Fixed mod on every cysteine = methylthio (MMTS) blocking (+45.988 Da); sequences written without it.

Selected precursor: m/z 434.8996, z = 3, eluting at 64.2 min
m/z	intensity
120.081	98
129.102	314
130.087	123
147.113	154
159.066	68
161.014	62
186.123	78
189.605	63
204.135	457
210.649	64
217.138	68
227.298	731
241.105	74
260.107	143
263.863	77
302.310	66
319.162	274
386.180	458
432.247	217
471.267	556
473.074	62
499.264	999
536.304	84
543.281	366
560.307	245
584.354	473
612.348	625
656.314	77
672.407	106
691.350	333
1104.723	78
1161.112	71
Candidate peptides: {"RDGGLLMQLDGK": 0.99}
Modifications: none | Formula: C54H95N17O18S | Calculated monoisotopic mass: 1301.6762 Da | Precursor error: +0.6 ppm | Explained intensity: 76% | Cleavages seen: 8 of 11 | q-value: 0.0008 | Termini: one end was not made by the enzyme | Residues whose order the peaks leave open: R1-G4
Peak identities:
120.081	98	unassigned
129.102	314	y1-H2O
130.087	123	y1-NH3
147.113	154	y1
159.066	68	unassigned
161.014	62	unassigned
186.123	78	y2-H2O
189.605	63	unassigned
204.135	457	y2
210.649	64	unassigned
217.138	68	unassigned
227.298	731	unassigned
241.105	74	unassigned
260.107	143	MQ internal
263.863	77	unassigned
302.310	66	unassigned
319.162	274	y3
386.180	458	b4
432.247	217	y4
471.267	556	a5
473.074	62	unassigned
499.264	999	b5
536.304	84	unassigned
543.281	366	y5-NH3
560.307	245	y5
584.354	473	a6
612.348	625	b6
656.314	77	unassigned
672.407	106	unassigned
691.350	333	y6
1104.723	78	unassigned
1161.112	71	unassigned

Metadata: Sample source (organism): Arabidopsis thaliana. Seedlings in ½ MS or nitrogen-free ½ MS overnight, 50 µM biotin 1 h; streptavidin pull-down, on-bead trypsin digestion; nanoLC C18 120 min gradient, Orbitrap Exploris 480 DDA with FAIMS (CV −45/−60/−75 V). Sample details: strain: Col-0; material: seedlings, 7-day-old; extract: streptavidin pull-down of biotinylated proteins, on-bead trypsin digest. Protease used: trypsin. Instrument: Orbitrap Exploris 480; fragmentation: HCD.